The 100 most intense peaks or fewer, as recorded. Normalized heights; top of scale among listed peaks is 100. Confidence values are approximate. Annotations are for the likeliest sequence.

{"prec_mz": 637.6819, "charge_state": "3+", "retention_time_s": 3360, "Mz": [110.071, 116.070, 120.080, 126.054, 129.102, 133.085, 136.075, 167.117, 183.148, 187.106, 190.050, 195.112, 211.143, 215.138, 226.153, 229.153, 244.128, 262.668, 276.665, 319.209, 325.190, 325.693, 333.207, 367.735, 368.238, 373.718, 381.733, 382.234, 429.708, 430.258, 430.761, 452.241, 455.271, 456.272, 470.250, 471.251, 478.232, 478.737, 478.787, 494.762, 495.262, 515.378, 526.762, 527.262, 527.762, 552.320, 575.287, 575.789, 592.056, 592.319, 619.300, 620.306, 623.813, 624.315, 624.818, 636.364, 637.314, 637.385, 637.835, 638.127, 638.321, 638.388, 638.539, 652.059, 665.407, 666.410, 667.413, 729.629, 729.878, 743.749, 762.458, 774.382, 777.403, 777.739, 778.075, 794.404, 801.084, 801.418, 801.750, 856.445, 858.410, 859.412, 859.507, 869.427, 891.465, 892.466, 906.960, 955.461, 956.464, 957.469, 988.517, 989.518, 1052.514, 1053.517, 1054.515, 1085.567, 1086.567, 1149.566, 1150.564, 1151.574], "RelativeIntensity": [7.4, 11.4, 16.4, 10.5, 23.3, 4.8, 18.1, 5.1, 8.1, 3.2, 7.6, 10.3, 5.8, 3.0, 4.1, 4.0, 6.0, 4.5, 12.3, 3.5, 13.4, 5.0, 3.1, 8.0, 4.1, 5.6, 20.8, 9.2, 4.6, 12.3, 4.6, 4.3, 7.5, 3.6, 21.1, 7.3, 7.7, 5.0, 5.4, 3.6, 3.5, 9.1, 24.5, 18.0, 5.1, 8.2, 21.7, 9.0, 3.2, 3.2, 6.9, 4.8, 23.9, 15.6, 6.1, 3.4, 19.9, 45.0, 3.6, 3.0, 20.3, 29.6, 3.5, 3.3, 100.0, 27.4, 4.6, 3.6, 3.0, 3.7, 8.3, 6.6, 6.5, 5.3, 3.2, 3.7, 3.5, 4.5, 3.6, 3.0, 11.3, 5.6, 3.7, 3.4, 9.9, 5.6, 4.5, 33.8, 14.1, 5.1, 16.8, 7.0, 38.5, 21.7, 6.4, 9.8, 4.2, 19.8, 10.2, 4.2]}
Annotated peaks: y8 (858.410); y8^2 (429.708); y9 +P (955.461); y9^2 (478.232); y10 +P (1052.514); y10^2 (526.762); y11 +P (1149.566); y11^2 (575.287); y12^2 +P (623.813); b4 (455.271); b5 +P (552.320); b5^2 (276.665); b6 +L (665.407); b6^2 (333.207); b7 +P (762.458); b7^2 (381.733); b8 +P (859.507); b8^2 (430.258); b9^2 +P (478.787); y2-64 (215.138); y9-64 (891.465); y10-64 (988.517); y10-64^2 (494.762); y11-64 (1085.567); int. PP-28 (167.117); int. LP-28 (183.148); int. PP (195.112); int. LP (211.143); b7^2 iso1 (382.234); b8^2 iso1 (430.761); b4 iso1 (456.272); y9^2 iso1 (478.737); y10-64^2 iso1 (495.262); y10^2 iso1 (527.262); y10^2 iso2 (527.762); y11^2 iso1 (575.789); y12^2 iso1 (624.315); y12^2 iso2 (624.818); b6 iso1 (666.410); b6 iso2 (667.413); y8 iso1 (859.412); y9-64 iso1 (892.466); y9 iso1 (956.464); y9 iso2 (957.469); y10-64 iso1 (989.518); y10 iso1 (1053.517); y10 iso2 (1054.515); y11-64 iso1 (1086.567); y11 iso1 (1150.564); y11 iso2 (1151.574)
Suggested sequence: ARNLPLPPPPPPRGGDLM(ox), 0.90
PTMs: oxidation on M18 | Elemental formula: C85H139N25O23S | Calculated monoisotopic mass: 1910.0196 Da | Mass error: +2.2 ppm | Source protein: Heterogeneous nuclear ribonucleoprotein K (HNRNPK, P61978) | Position in protein: 304-321 | Taxon: Homo sapiens | Precursor neutral mass: 1910.024 Da | Residues the ladder does not order: A1-L4, P11-M18

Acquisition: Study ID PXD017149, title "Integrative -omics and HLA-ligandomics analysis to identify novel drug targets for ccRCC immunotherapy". Organism(s): Homo sapiens. Sample details: material: tumor tissue; clinical group: clear cell renal cell carcinoma; extract: HLA class II peptides (Tü39 and L243 immunoprecipitation). No protease step here; the peptides were measured undigested. MS/MS on LTQ Orbitrap, fragmentation by HCD.